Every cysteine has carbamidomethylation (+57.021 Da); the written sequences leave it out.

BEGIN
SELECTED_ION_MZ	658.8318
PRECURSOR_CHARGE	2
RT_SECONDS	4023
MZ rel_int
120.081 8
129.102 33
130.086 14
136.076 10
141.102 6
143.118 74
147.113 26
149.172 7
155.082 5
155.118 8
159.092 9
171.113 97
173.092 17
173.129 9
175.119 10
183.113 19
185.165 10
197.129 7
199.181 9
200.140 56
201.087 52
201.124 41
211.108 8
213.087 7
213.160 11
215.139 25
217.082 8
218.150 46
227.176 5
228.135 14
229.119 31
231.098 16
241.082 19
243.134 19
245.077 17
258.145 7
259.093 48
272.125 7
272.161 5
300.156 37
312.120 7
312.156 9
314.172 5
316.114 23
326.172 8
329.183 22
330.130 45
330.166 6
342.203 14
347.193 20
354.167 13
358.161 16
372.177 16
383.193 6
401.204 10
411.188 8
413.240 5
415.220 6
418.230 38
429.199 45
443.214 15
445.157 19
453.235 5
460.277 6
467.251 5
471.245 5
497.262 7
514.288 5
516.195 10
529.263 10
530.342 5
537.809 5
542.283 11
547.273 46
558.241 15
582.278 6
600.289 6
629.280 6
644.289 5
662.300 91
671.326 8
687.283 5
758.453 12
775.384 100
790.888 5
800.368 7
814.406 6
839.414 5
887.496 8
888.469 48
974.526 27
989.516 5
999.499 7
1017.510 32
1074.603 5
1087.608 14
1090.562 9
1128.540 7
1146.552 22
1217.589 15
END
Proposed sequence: VAEEIIDEAEAK
Est. probability: 99%
Also possible: n/a
Modified residues: none; Chemical formula: C56H93N13O23; Monoisotopic mass: 1315.6507 Da; Precursor error: -1.3 ppm; Matched intensity: 79%; Backbone bonds with an ion: 11 of 11; Protein: Replicative DNA helicase (dnaB, D5RCV0); Residues: 134-145; Neutral mass: 1315.649 Da; Residues whose order the peaks leave open: none
Assignments:
- y1+, 147.11
- y2+, 218.15
- y3+, 347.19
- y4+, 418.23
- y5+, 547.27
- y6+, 662.30
- y7+, 775.38
- y8+, 888.47
- y9+, 1017.51
- y10+, 1146.55
- y11+, 1217.59
- b2+, 171.11
- b3+, 300.16
- b4+, 429.20
- b5+, 542.28
- y1-H2O+, 129.10
- y1-NH3+, 130.09
- y2-H2O+, 200.14
- y2-NH3+, 201.12
- y3-H2O+, 329.18
- y3-NH3+, 330.17
- y4-NH3+, 401.20
- y5-H2O+, 529.26
- y6-H2O+, 644.29
- y9-H2O+, 999.50
- y10-H2O+, 1128.54
- y11-H2O++, 600.29
- b4-H2O+, 411.19
- a2+, 143.12
- a3+, 272.16
- a5+, 514.29
- AE-CO internal, 173.09
- II-CO internal, 199.18
- AE internal, 201.09
- EI-CO internal, 215.14
- DE-CO internal, 217.08
- II internal, 227.18
- ID internal, 229.12
- EE-CO internal, 231.10
- EE-H2O internal, 241.08
- EI internal, 243.13
- DE internal, 245.08
- EE internal, 259.09
- AEA internal, 272.13
- AEE-H2O internal, 312.12
- DEA internal, 316.11
- AEE internal, 330.13
- IID internal, 342.20
- EEI-H2O internal, 354.17
- IDE internal, 358.16
- EEI internal, 372.18
- AEEI internal, 443.21
- DEAE internal, 445.16
- EIID internal, 471.25

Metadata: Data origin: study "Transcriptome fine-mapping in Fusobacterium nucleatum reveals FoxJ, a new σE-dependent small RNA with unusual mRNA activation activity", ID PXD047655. Species sampled: Fusobacterium nucleatum subsp. nucleatum ATCC 23726. Conditions of this sample: strain: ATCC 23726; material: cells; genome: NZ_CP028109.1. Proteolytic enzyme: trypsin. Instrument: Orbitrap Fusion; fragmentation: HCD.